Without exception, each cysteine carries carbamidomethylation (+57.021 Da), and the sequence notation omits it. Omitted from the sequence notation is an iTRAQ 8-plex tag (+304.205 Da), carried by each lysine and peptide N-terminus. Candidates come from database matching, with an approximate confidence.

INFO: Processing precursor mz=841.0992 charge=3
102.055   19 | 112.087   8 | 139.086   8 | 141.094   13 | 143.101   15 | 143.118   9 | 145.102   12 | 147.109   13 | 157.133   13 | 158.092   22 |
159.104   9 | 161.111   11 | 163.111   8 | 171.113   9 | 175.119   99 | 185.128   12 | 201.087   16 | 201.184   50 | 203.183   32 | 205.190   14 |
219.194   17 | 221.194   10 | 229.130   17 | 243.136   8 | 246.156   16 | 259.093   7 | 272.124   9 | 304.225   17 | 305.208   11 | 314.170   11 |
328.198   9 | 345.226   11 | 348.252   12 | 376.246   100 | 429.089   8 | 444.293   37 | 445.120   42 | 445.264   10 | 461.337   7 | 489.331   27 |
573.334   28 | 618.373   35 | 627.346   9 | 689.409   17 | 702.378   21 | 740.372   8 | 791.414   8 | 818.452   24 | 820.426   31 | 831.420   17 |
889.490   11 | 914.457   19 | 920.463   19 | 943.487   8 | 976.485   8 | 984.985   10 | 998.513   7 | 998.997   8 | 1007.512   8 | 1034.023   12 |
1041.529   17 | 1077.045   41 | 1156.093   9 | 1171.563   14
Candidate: ALEAEAAGLREQM(ox)EEEVVAR
Assignment confidence: 0.99
Lower-ranked matches: -
Modified residues: oxidation on M13; Molecular formula: C98[13C]7H177N30[15N]O38S; Matched intensity: 56%; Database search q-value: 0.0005
Assigned peaks:
  175.119 y(1)
  246.156 y(2)
  345.226 y(3)
  444.293 y(4)
  573.334 y(5)
  702.378 y(6)
  831.420 y(7)
  376.246 b(1)
  489.331 b(2)
  618.373 b(3)
  689.409 b(4)
  818.452 b(5)
  889.490 b(6)
  158.092 y(1)-NH3
  229.130 y(2)-NH3
  328.198 y(3)-NH3
  914.457 y(8)-CH4SO
  1171.563 y(10)-CH4SO
  348.252 a(1)
  461.337 a(2)
  143.118 int(GL-CO)
  171.113 int(GL)
  201.087 int(EA)
  243.136 int(LE)
  259.093 int(EE)
  272.124 int(AEA)
  314.170 int(LEA)
  102.055 immonium E
  112.087 immonium R-NH3
  305.208 intact tag

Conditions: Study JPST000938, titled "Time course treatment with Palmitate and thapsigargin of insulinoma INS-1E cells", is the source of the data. Organism(s): Rattus rattus. Recorded for this sample: material: INS-1E insulinoma cells; strain: INS-1E. The proteins underwent trypsin digestion. Spectra from LTQ Orbitrap Velos, fragmentation method HCD.